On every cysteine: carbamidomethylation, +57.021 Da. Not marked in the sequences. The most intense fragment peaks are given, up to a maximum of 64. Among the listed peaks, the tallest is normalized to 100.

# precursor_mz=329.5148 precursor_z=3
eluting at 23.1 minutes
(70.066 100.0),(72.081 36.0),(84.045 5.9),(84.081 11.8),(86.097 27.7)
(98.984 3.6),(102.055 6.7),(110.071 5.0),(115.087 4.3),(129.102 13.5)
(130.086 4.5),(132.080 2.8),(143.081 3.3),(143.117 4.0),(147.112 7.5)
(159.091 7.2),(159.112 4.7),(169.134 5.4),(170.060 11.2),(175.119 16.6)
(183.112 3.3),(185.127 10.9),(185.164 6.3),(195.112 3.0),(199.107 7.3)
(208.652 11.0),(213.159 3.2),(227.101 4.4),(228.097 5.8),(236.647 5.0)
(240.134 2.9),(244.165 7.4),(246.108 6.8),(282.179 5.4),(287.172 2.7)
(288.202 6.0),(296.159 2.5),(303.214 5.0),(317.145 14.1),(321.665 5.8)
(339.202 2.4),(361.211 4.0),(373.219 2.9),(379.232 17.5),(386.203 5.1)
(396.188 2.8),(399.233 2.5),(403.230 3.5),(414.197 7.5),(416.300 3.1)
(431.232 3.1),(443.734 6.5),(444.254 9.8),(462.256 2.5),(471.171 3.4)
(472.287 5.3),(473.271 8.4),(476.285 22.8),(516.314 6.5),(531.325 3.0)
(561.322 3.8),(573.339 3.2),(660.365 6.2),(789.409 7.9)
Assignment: LANDPTSLR - 75%; VPEEDLKR as its M+1 isotope - 10%
Neutral mass: 985.523 Da
Marked peaks for the first candidate:
m/z 175.119: y1
m/z 288.202: y2
m/z 476.285: y4
m/z 573.339: y5
m/z 287.172: y5²⁺
m/z 185.127: b2
m/z 414.197: b4
m/z 396.188: b4-H2O
m/z 386.203: a4
m/z 70.066: Imm-P
m/z 86.097: Imm-L/I

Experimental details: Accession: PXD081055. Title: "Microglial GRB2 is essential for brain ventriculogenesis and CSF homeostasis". The sample was taken from Mus musculus. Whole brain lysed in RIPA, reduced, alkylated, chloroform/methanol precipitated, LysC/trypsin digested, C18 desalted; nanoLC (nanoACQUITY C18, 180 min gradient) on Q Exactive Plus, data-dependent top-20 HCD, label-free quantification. Experimental condition: material: whole brain; genotype: wild type (Grb2 fl/fl control). Cleaved with trypsin. The peptide ions were fragmented by HCD; the mass spectrometer was Q Exactive Plus.